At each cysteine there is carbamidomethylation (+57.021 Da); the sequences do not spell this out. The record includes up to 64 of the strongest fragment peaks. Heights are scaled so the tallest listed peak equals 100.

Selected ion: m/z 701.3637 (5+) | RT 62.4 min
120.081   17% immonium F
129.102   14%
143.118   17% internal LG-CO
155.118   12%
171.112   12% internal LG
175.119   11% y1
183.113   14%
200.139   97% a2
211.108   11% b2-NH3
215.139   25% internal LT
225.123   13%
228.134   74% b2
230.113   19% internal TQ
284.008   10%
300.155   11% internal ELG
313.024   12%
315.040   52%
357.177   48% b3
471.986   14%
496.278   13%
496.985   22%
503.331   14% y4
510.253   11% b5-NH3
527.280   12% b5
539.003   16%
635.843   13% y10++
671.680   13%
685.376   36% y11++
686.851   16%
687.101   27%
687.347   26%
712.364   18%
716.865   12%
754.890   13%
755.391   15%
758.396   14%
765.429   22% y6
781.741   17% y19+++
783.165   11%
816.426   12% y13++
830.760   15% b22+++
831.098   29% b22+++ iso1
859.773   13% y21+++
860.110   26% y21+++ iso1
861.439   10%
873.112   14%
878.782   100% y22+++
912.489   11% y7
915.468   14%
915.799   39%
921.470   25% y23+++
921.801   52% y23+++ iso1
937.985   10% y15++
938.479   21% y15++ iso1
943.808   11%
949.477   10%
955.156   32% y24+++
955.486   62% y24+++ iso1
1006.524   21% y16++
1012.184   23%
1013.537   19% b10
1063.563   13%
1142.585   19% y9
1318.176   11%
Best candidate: NLELGLTQGSFAFIHKDFDVKETFFN[+0.9840]LSKR
Confidence: very strong, 99%
Modifications: deamidation on N26 | Precursor mass error: -3.2 ppm | Matched intensity: 65% | Bond coverage: 20 of 29 | From protein: Protein Z-dependent protease inhibitor (SERPINA10, Q9UK55) | Precursor neutral mass: 3501.782 Da | Residues the ladder does not order: N1-L2, L4-G5, A12-I14, K16-D17, F18-D19, F25-N26, L27-K29

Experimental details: Organism: Homo sapiens. Proteins were proteolysed with trypsin. Dissociation method: HCD.